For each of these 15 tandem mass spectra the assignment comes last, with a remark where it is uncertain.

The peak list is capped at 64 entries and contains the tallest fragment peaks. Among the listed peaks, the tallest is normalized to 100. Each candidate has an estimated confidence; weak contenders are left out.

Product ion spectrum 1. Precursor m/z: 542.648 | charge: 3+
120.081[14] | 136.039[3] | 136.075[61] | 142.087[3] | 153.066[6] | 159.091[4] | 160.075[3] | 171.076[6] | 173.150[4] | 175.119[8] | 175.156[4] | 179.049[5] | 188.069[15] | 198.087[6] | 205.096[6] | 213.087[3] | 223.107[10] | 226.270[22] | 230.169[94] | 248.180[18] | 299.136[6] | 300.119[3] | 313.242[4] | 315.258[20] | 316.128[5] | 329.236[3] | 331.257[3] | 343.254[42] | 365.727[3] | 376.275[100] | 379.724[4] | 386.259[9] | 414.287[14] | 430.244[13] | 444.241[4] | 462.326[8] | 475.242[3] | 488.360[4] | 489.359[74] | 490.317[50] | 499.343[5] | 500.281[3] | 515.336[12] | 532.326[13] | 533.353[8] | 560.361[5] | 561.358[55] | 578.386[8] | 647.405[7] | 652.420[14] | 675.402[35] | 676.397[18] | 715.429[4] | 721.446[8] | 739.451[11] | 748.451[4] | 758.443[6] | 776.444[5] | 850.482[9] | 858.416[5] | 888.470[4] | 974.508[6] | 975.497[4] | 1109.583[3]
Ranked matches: {"(tmt)-IFANT(-h2o)ESYLK(tmt)": "55%", "(tmt)-IFANTE(-h2o)SYLK(tmt)": "30%", "(tmt)-IFANTES(-h2o)YLK(tmt)": "5%"}
Localization is not certain.
From protein: Nuclear cap-binding protein subunit 1 (NCBP1, Q09161)
Assigned peaks (first sequence): 120.081 (F immonium), 136.075 (Y immonium), 198.087 (internal NT(-h2o)), 213.087 (internal T(-h2o)E), 230.169 (tag ion), 300.119 (internal T(-h2o)ES), 315.258 (a(1)), 343.254 (b(1)), 376.275 (y(1)), 462.326 (a(2)), 489.359 (y(2)), 490.317 (b(2)), 561.358 (b(3)), 647.405 (a(4)), 652.420 (y(3)), 675.402 (b(4)), 721.446 (y(4)-H2O), 739.451 (y(4)), 758.443 (b(5)), 850.482 (y(5)-H2O), 974.508 (b(7))

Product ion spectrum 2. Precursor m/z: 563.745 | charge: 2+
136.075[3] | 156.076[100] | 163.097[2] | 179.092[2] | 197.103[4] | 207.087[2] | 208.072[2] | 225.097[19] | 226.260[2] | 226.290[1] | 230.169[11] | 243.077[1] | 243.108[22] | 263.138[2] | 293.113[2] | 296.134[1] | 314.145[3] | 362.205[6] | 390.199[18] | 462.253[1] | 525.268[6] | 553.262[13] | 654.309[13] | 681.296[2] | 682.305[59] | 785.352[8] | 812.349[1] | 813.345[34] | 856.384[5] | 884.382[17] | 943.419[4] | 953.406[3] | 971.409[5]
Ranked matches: {"(tmt)-C(cam)YEMASH": "99%"}
Calculated monoisotopic mass: 1125.4786 Da
Bonds covered: 6 of 6
From protein: Profilin-1 (PFN1, P07737)
Order not shown by the fragments: none
Assigned peaks: 136.075 (Y immonium), 156.076 (y(1)), 225.097 (y(2)-H2O), 230.169 (tag ion), 243.108 (y(2)), 293.113 (internal YE), 296.134 (y(3)-H2O), 314.145 (y(3)), 362.205 (a(1)), 390.199 (b(1)), 525.268 (a(2)), 553.262 (b(2)), 654.309 (a(3)), 682.305 (b(3)), 785.352 (a(4)), 813.345 (b(4)), 856.384 (a(5)), 884.382 (b(5)), 943.419 (a(6)), 953.406 (b(6)-H2O), 971.409 (b(6))

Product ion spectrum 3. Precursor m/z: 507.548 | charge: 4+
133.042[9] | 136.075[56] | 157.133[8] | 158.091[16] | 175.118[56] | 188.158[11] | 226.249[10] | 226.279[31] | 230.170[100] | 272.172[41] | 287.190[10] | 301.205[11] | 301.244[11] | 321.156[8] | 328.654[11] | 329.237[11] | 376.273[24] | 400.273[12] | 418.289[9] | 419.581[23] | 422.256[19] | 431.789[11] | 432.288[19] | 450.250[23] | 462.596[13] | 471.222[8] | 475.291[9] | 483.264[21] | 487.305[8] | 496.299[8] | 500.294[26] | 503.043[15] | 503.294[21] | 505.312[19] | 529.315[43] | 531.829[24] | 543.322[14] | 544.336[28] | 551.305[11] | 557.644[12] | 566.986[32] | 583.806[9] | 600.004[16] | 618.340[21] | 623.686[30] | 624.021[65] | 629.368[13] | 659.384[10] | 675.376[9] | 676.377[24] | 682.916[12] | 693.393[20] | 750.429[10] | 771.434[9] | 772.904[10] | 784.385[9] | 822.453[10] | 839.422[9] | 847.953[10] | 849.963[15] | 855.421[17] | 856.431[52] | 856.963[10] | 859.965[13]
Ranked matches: {"(tmt)-VAEIEH(cam)AEK(tmt)EK(tmt)": "75%"}
Assigned peaks: 230.170 (tag ion), 301.244 (a(1)), 329.237 (b(1)), 376.273 (y(1)), 400.273 (b(2)), 419.581 (y(6) 3+), 431.789 (y(3) 2+), 462.596 (y(7) 3+), 483.264 (b(6) 2+), 487.305 (y(2)-H2O), 500.294 (y(8) 3+), 503.043 (parent-H2O 4+), 503.294 (parent-NH3 4+), 505.312 (y(2)), 529.315 (b(3)), 531.829 (y(5) 2+), 551.305 (b(10) 3+), 566.986 (y(10) 3+), 693.393 (y(7) 2+), 771.434 (b(5)), 849.963 (y(10) 2+)

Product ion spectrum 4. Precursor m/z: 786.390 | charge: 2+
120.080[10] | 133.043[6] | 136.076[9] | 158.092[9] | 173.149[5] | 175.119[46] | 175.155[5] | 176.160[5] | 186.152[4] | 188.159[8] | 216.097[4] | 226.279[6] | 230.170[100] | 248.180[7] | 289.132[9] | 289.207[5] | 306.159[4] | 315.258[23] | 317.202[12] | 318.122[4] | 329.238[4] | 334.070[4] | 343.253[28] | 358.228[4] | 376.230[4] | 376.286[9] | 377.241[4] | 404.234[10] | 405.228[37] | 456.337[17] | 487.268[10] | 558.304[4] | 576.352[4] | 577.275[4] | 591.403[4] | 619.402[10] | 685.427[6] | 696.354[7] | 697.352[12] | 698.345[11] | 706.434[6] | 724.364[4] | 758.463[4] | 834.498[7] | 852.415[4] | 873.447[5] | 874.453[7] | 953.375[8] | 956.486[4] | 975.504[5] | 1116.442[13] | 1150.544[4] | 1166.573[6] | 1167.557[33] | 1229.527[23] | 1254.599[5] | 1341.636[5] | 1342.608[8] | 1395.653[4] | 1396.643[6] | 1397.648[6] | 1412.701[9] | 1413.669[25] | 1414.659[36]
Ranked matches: {"(tmt)-ILYSQ(deam)C(cam)GDVMR": "95%"}
Calculated monoisotopic mass: 1570.7686 Da
Bonds covered: 8 of 10
Order not shown by the fragments: Q5-C6, G7-D8
Assigned peaks: 133.043 (C(cam) immonium), 136.076 (Y immonium), 158.092 (y(1)-NH3), 175.119 (y(1)), 230.170 (tag ion), 289.132 (y(2)-NH3), 306.159 (y(2)), 315.258 (a(1)), 343.253 (b(1)), 405.228 (y(3)), 456.337 (b(2)), 577.275 (y(5)), 591.403 (a(3)), 619.402 (b(3)), 706.434 (b(4)), 953.375 (y(8)), 1116.442 (y(9)), 1167.557 (b(8)), 1229.527 (y(10))

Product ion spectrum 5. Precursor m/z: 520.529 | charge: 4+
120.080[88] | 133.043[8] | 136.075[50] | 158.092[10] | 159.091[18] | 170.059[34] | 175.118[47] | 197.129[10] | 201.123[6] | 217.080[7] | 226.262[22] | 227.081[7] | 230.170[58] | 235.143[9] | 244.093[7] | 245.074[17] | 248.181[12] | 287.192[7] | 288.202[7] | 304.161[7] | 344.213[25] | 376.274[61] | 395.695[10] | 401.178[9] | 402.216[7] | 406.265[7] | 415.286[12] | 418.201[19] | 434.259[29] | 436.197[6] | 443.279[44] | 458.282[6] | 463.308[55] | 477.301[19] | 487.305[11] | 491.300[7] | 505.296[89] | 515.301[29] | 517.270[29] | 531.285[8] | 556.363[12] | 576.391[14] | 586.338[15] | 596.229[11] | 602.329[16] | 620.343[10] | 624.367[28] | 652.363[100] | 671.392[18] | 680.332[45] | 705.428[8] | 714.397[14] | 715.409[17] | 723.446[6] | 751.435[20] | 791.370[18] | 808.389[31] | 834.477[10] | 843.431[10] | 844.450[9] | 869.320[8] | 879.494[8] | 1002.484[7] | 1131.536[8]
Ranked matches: {"(tmt)-NVLDSEDEIEELSK(tmt) selected as M+1": "99%"}
Calculated monoisotopic mass: 2077.0832 Da
Bonds covered: 11 of 13
From protein: Chitinase domain-containing protein 1 (CHID1, Q9BWS9)
Order not shown by the fragments: S5-D7
Assigned peaks: 230.170 (tag ion), 344.213 (b(1)), 376.274 (y(1)), 415.286 (a(2)), 443.279 (b(2)), 463.308 (y(2)), 556.363 (b(3)), 576.391 (y(3)), 671.392 (b(4)), 705.428 (y(4)), 834.477 (y(5)), 1002.484 (b(7)), 1131.536 (b(8))

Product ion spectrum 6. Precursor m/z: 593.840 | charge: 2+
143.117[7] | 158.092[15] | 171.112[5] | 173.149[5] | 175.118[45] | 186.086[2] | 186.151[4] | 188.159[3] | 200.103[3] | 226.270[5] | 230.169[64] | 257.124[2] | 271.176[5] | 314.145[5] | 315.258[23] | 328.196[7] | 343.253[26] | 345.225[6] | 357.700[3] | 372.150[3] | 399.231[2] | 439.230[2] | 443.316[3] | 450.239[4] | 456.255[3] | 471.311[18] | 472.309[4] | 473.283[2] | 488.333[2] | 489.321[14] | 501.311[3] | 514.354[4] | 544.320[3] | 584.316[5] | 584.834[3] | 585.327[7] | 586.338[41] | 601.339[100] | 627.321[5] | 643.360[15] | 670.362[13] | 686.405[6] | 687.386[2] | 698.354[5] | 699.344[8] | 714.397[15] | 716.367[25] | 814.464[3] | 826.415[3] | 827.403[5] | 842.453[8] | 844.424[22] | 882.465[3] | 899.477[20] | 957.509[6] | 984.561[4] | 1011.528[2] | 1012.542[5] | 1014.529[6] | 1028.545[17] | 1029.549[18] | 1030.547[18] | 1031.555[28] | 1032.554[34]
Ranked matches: {"(tmt)-IQN(deam)GAQGIR": "99%"}
Calculated monoisotopic mass: 1185.6669 Da
Bonds covered: 8 of 8
From protein: Heterogeneous nuclear ribonucleoprotein H (HNRNPH1, P31943)
Order not shown by the fragments: none
Assigned peaks: 143.117 (internal GI-CO), 158.092 (y(1)-NH3), 171.112 (internal GI), 175.118 (y(1)), 186.086 (internal QG), 200.103 (internal AQ), 230.169 (tag ion), 257.124 (internal GAQ), 271.176 (y(2)-NH3), 314.145 (internal GAQG), 315.258 (a(1)), 328.196 (y(3)-NH3), 343.253 (b(1)), 345.225 (y(3)), 372.150 (internal QN(deam)GA), 443.316 (a(2)), 456.255 (y(4)-NH3), 471.311 (b(2)), 473.283 (y(4)), 544.320 (y(5)), 584.316 (y(6)-NH3), 584.834 (parent-H2O 2+), 585.327 (parent-NH3 2+), 586.338 (b(3)), 601.339 (y(6)), 643.360 (b(4)), 686.405 (a(5)), 699.344 (y(7)-NH3), 714.397 (b(5)), 716.367 (y(7)), 814.464 (a(6)), 827.403 (y(8)-NH3), 842.453 (b(6)), 844.424 (y(8)), 899.477 (b(7))

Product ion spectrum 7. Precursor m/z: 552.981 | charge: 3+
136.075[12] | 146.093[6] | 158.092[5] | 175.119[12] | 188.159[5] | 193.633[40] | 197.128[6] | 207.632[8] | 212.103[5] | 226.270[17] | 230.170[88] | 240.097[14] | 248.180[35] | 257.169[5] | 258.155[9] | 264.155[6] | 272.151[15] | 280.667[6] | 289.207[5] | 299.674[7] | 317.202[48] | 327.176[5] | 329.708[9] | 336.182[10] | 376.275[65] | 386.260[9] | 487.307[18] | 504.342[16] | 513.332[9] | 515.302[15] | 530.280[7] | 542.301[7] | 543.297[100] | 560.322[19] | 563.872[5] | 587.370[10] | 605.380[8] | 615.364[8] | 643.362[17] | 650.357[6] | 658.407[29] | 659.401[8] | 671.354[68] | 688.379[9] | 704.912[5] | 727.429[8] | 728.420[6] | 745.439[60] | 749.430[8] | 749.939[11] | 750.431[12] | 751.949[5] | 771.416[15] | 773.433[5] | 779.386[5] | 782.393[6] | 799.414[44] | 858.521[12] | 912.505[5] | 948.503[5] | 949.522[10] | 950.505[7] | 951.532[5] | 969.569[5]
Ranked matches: {"(tmt)-SPEQQLSAT(-h2o)QK(tmt)": "65%", "(tmt)-SPEQQLS(-h2o)ATQK(tmt)": "20%"}
Localization is not certain.
From protein: Importin subunit alpha-5 (KPNA1, P52294)
Assigned peaks (first sequence): 212.103 (internal T(-h2o)Q), 230.170 (tag ion), 289.207 (a(1)), 317.202 (b(1)), 329.708 (y(4) 2+), 376.275 (y(1)), 386.260 (a(2)), 487.307 (y(2)-NH3), 515.302 (a(3)), 543.297 (b(3)), 587.370 (y(3)), 643.362 (a(4)), 658.407 (y(4)), 671.354 (b(4)), 727.429 (y(5)-H2O), 728.420 (y(5)-NH3), 745.439 (y(5)), 771.416 (a(5)), 782.393 (b(5)-NH3), 799.414 (b(5)), 858.521 (y(6)), 912.505 (b(6))

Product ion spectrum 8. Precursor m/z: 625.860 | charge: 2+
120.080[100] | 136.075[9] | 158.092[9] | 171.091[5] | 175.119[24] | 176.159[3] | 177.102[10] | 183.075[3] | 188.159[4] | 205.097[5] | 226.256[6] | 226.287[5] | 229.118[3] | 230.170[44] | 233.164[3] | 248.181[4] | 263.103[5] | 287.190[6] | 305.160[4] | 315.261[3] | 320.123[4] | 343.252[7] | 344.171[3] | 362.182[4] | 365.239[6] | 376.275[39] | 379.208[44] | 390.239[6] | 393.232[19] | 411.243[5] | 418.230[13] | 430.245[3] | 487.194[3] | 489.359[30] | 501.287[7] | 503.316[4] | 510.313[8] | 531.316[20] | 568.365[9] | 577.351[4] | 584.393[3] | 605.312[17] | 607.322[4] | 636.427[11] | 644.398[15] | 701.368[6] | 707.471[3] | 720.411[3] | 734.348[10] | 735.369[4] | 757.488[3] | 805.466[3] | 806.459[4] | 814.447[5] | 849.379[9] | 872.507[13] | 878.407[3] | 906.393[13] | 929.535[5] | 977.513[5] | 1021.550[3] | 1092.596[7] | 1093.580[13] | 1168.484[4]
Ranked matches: {"(tmt)-GMLILN(deam)GFR": "99%"}
Calculated monoisotopic mass: 1249.7056 Da
Bonds covered: 8 of 8
From protein: Pogo transposable element with KRAB domain (POGK, Q9P215)
Order not shown by the fragments: none
Assigned peaks: 120.080 (F immonium), 158.092 (y(1)-NH3), 175.119 (y(1)), 177.102 (internal GF-CO), 205.097 (internal GF), 229.118 (internal LN(deam)), 230.170 (tag ion), 287.190 (b(1)), 305.160 (y(2)-NH3), 320.123 (internal N(deam)GF), 362.182 (y(3)-NH3), 379.208 (y(3)), 390.239 (a(2)), 418.230 (b(2)), 503.316 (a(3)), 531.316 (b(3)), 607.322 (y(5)), 644.398 (b(4)), 720.411 (y(6)), 757.488 (b(5)), 872.507 (b(6)), 929.535 (b(7))

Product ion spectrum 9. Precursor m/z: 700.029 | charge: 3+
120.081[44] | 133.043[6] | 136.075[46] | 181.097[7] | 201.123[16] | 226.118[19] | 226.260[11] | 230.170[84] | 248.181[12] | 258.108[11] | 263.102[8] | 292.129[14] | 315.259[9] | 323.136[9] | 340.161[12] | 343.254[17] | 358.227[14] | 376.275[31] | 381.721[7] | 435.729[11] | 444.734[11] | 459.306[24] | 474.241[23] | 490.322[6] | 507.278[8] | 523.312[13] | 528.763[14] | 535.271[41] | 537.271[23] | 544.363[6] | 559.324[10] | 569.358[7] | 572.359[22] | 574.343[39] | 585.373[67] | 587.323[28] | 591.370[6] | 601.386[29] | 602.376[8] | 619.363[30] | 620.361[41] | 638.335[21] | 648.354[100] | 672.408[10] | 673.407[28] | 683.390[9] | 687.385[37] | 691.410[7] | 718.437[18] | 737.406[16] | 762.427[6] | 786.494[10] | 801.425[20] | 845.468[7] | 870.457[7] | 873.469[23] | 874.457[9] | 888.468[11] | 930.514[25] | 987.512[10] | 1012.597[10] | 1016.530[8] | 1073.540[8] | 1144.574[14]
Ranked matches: {"(tmt)-SW(diox)LPQNC(cam)TLVDM(ox)K(tmt)": "90%"}
Calculated monoisotopic mass: 2097.0640 Da
Bonds covered: 8 of 12
From protein: Bifunctional phosphoribosylaminoimidazole carboxylase/phosphoribosylaminoimidazole succinocarboxamide synthetase (PAICS, P22234)
Order not shown by the fragments: S1-W2, P4-Q5, C7-L9
Assigned peaks: 133.043 (C(cam) immonium), 230.170 (tag ion), 340.161 (internal PQN), 376.275 (y(1)), 474.241 (internal C(cam)TLV), 507.278 (a(2)), 523.312 (y(2)), 535.271 (b(2)), 574.343 (y(3)-CH4SO), 620.361 (a(3)), 638.335 (y(3)), 648.354 (b(3)), 673.407 (y(4)-CH4SO), 737.406 (y(4)), 786.494 (y(5)-CH4SO), 845.468 (a(5)), 873.469 (b(5)), 987.512 (b(6))

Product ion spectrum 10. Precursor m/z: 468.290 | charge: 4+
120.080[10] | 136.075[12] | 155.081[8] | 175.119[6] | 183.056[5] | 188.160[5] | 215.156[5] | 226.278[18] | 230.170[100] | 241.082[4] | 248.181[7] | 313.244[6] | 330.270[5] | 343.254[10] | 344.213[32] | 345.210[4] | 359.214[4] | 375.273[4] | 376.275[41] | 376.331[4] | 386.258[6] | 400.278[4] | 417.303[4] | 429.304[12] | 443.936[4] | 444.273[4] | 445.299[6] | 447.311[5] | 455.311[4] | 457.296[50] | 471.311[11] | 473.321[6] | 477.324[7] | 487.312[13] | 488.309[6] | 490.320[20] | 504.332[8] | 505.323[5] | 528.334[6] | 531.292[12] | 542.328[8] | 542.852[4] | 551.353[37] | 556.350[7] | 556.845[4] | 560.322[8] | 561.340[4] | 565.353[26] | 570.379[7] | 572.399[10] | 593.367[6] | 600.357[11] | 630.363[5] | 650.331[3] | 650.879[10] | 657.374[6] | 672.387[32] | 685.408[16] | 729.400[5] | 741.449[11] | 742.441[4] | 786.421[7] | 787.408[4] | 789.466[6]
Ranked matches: {"(tmt)-NILDSK(tmt)PT(-h2o)ANK(tmt)": "80%", "(tmt)-NILDS(-h2o)K(tmt)PTANK(tmt)": "5%"}
Localization is not certain.
From protein: Coronin-1C (CORO1C, Q9ULV4)
Assigned peaks (first sequence): 230.170 (tag ion), 344.213 (b(1)), 376.275 (y(1)), 429.304 (a(2)), 457.296 (b(2)), 490.320 (y(2)), 556.350 (b(6)-H2O 2+), 556.845 (b(6)-NH3 2+), 560.322 (internal DSK(tmt)), 565.353 (b(6) 2+), 570.379 (b(3)), 593.367 (y(7) 2+), 650.879 (y(8) 2+), 657.374 (internal DSK(tmt)P), 685.408 (b(4)), 741.449 (y(5))

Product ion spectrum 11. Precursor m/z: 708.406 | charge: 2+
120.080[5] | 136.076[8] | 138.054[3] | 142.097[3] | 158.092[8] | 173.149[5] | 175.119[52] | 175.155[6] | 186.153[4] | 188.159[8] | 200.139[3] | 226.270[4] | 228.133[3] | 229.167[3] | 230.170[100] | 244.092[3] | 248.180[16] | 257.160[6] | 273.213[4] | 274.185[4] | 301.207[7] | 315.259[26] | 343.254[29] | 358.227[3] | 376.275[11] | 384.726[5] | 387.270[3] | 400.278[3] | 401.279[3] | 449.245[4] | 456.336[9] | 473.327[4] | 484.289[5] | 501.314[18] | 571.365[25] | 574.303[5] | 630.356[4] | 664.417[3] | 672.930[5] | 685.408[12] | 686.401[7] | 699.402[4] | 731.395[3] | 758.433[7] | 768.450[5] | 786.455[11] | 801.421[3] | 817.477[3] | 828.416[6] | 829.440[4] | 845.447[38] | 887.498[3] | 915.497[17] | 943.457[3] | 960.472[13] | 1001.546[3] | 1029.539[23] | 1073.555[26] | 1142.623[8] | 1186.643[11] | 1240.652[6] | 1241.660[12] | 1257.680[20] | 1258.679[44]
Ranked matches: {"(tmt)-IIN(deam)NTENLVR": "99%"}
Calculated monoisotopic mass: 1414.7983 Da
Bonds covered: 9 of 9
From protein: Phosphoserine aminotransferase (PSAT1, Q9Y617)
Order not shown by the fragments: none
Assigned peaks: 158.092 (y(1)-NH3), 175.119 (y(1)), 200.139 (internal NL-CO), 228.133 (internal NL), 230.170 (tag ion), 244.092 (internal EN), 257.160 (y(2)-NH3), 274.185 (y(2)), 315.259 (a(1)), 343.254 (b(1)), 387.270 (y(3)), 456.336 (b(2)), 484.289 (y(4)-NH3), 501.314 (y(4)), 571.365 (b(3)), 630.356 (y(5)), 685.408 (b(4)), 699.402 (parent-H2O 2+), 768.450 (b(5)-H2O), 786.455 (b(5)), 828.416 (y(7)-NH3), 845.447 (y(7)), 887.498 (a(6)), 915.497 (b(6)), 960.472 (y(8)), 1001.546 (a(7)), 1029.539 (b(7)), 1073.555 (y(9)), 1142.623 (b(8))

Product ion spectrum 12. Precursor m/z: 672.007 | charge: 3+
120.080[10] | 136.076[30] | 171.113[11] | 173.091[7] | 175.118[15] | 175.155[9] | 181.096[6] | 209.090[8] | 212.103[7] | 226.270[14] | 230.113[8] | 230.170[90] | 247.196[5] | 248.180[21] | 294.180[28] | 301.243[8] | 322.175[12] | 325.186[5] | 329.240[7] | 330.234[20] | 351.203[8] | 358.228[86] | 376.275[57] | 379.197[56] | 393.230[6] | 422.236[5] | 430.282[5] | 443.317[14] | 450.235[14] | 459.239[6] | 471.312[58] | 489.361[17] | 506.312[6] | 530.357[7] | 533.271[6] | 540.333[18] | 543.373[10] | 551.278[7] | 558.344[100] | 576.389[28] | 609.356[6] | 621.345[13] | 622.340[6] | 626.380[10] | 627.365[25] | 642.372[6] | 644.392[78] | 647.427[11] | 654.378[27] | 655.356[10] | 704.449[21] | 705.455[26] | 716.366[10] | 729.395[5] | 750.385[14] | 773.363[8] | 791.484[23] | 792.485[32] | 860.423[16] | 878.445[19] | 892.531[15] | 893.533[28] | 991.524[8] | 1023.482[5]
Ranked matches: {"(tmt)-YLN(deam)EQLYSGPSSAAQR": "90%"}
Calculated monoisotopic mass: 2013.0006 Da
Bonds covered: 9 of 15
From protein: Ribosomal RNA-processing protein 8 (RRP8, O43159)
Order not shown by the fragments: S8-G9, P10-Q15
Assigned peaks: 136.076 (Y immonium), 175.118 (y(1)), 230.170 (tag ion), 393.230 (b(1)), 506.312 (b(2)), 621.345 (b(3)), 716.366 (y(7)), 750.385 (b(4)), 860.423 (y(9)), 878.445 (b(5)), 991.524 (b(6)), 1023.482 (y(10))

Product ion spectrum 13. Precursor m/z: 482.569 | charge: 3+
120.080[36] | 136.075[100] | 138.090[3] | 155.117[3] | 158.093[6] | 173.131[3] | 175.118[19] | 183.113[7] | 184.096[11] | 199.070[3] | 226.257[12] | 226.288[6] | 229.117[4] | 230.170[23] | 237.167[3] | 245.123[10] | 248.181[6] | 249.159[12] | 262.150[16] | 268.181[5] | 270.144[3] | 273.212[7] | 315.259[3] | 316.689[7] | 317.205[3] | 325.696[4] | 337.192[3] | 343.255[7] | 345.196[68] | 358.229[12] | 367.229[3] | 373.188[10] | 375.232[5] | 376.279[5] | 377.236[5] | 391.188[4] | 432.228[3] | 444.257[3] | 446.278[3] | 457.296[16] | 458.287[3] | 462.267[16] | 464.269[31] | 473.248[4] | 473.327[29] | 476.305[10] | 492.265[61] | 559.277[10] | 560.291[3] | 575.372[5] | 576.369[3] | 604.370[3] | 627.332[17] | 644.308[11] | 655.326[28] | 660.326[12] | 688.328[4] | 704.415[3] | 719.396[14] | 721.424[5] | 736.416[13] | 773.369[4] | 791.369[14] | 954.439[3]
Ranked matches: {"(tmt)-DFYMTD(-h2o)SISR": "50%", "(tmt)-DFYMT(-h2o)DSISR": "35%"}
Localization is not certain.
From protein: NADH-ubiquinone oxidoreductase 75 kDa subunit, mitochondrial (NDUFS1, P28331)
Assigned peaks (first sequence): 120.080 (F immonium), 136.075 (Y immonium), 158.093 (y(1)-NH3), 175.118 (y(1)), 199.070 (internal TD(-h2o)), 230.170 (tag ion), 245.123 (y(2)-NH3), 262.150 (y(2)), 317.205 (a(1)), 345.196 (b(1)), 375.232 (y(3)), 444.257 (y(4)-H2O), 462.267 (y(4)), 464.269 (a(2)), 492.265 (b(2)), 559.277 (y(5)), 627.332 (a(3)), 655.326 (b(3)), 660.326 (y(6)), 773.369 (y(7)-H2O), 791.369 (y(7)), 954.439 (y(8))

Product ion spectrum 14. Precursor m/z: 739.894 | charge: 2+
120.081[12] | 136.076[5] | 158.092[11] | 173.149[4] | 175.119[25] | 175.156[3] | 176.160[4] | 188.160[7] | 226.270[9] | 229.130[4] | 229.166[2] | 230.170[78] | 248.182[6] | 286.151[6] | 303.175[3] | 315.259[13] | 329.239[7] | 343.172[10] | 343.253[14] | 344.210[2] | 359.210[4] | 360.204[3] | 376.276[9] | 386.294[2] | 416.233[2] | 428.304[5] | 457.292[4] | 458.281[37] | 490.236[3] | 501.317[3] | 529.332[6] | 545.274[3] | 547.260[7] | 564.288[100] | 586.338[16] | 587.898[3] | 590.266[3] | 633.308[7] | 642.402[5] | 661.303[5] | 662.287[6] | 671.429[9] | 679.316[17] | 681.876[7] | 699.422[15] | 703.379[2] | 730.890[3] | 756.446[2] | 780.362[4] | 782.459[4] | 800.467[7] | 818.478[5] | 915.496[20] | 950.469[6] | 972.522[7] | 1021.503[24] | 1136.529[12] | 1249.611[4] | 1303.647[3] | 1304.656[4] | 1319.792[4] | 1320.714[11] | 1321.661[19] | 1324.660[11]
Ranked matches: {"(tmt)-LDAGLTN(deam)GFGGAR": "99%"}
Calculated monoisotopic mass: 1477.7728 Da
Bonds covered: 10 of 12
From protein: Bromodomain-containing protein 1 (BRD1, O95696)
Order not shown by the fragments: F9-G10, G11-A12
Assigned peaks: 120.081 (F immonium), 158.092 (y(1)-NH3), 175.119 (y(1)), 229.130 (y(2)-NH3), 230.170 (tag ion), 286.151 (y(3)-NH3), 303.175 (y(3)), 315.259 (a(1)), 343.172 (y(4)-NH3), 343.253 (b(1)), 458.281 (b(2)), 490.236 (y(5)-NH3), 501.317 (a(3)), 547.260 (y(6)-NH3), 564.288 (y(6)), 586.338 (b(4)), 662.287 (y(7)-NH3), 671.429 (a(5)), 679.316 (y(7)), 699.422 (b(5)), 730.890 (parent-H2O 2+), 780.362 (y(8)), 782.459 (b(6)-H2O), 800.467 (b(6)), 915.496 (b(7)), 950.469 (y(10)), 972.522 (b(8)), 1021.503 (y(11)), 1136.529 (y(12)), 1304.656 (b(12))

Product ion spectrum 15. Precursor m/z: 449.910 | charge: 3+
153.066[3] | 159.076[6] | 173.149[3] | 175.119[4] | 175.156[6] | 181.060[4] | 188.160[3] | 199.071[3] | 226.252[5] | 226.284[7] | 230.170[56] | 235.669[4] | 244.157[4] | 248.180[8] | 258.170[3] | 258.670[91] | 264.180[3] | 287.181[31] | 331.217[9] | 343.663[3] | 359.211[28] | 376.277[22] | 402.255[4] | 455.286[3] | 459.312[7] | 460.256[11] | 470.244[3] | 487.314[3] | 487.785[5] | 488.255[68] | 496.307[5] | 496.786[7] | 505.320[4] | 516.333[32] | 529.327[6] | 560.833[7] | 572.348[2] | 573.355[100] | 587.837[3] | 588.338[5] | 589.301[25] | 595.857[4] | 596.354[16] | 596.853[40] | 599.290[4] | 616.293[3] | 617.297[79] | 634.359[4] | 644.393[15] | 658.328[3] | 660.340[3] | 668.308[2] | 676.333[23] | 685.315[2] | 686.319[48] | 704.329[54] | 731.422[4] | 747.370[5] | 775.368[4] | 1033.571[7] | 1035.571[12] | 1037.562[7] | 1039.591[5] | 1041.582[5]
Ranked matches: {"(tmt)-EEESAGGT(-h2o)K(tmt)": "90%"}
Calculated monoisotopic mass: 1346.7084 Da
Bonds covered: 8 of 8
From protein: NEDD8-conjugating enzyme Ubc12 (UBE2M, P61081)
Order not shown by the fragments: none
Assigned peaks: 159.076 (internal SA), 230.170 (tag ion), 258.670 (y(3) 2+), 287.181 (y(4) 2+), 331.217 (a(1)), 359.211 (b(1)), 376.277 (y(1)), 459.312 (y(2)), 460.256 (a(2)), 470.244 (b(2)-H2O), 488.255 (b(2)), 516.333 (y(3)), 573.355 (y(4)), 589.301 (a(3)), 599.290 (b(3)-H2O), 617.297 (b(3)), 644.393 (y(5)), 676.333 (a(4)), 686.319 (b(4)-H2O), 704.329 (b(4)), 731.422 (y(6)), 747.370 (a(5)), 775.368 (b(5))

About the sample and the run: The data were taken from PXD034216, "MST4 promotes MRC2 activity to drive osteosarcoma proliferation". The sample derives from Homo sapiens. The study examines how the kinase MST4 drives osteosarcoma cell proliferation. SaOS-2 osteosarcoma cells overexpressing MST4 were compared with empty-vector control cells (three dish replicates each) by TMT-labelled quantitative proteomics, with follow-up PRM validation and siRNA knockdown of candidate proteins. Recorded for this sample: strain: SaOS-2; material: osteosarcoma cells; tmt mix: MST4 overexpression and empty vector control, three replicates each. Digest: trypsin. Instrument: Orbitrap Fusion; fragmentation: HCD.